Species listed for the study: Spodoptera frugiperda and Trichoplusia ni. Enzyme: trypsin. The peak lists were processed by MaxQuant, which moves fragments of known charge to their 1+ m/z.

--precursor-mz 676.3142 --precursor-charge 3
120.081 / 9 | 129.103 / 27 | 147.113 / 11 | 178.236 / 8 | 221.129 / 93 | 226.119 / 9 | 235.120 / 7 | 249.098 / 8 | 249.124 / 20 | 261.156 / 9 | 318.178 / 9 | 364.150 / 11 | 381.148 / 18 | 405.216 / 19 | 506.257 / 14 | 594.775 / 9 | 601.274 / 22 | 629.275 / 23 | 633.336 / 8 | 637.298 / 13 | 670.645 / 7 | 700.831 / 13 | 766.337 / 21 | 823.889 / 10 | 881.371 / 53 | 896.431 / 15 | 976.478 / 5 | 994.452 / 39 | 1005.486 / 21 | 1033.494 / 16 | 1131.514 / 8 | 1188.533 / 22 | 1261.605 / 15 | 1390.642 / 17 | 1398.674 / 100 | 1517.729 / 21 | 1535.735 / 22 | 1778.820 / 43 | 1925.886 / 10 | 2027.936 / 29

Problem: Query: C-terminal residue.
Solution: K, lysine.

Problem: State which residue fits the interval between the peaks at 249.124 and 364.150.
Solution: Between the peaks lies a gap of 115.026, matching aspartate (D), for which the residue mass is 115.027.

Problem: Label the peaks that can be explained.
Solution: [(147.113, "y(1)+"), (261.156, "y(2)+"), (318.178, "y(3)+"), (405.216, "y(4)+"), (506.257, "y(5)+"), (637.298, "y(6)+"), (766.337, "y(7)+"), (881.371, "y(8)+"), (994.452, "y(9)+"), (1131.514, "y(10)+"), (1188.533, "y(11)+"), (594.775, "y(11)++"), (1398.674, "y(13)+"), (1535.735, "y(14)+"), (1778.820, "y(16)+"), (1925.886, "y(17)+"), (249.124, "b(2)+"), (364.150, "b(3)+"), (629.275, "b(5)+"), (896.431, "b(8)+"), (1033.494, "b(9)+"), (1261.605, "b(11)+"), (1390.642, "b(12)+"), (129.103, "y(1)-H2O+"), (1517.729, "y(14)-H2O+"), (823.889, "y(15)-NH3++"), (221.129, "a(2)+"), (601.274, "a(5)+"), (1005.486, "a(9)+"), (670.645, "precursor-NH3+++"), (235.120, "internal-HP"), (633.336, "internal-PLGHLD"), (120.081, "Imm-F")]

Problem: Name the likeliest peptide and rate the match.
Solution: {"TFDQHPLGHLDEMTSGNK": "99%"}

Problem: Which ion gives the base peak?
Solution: The ion at m/z 1398.674 is y(13)+, corresponding to the last 13 residues (PLGHLDEMTSGNK), charge 1+.

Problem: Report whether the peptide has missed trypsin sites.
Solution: No missed sites.

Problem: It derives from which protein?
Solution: CCAAT/enhancer-binding protein zeta (LOC113505118, A0A7E5WRN4, Trichoplusia ni), residues 173 to 190.

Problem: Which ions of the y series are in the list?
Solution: y1, y2, y3, y4, y5, y6, y7, y8, y9, y10, y11, y13, y14, y16 and y17.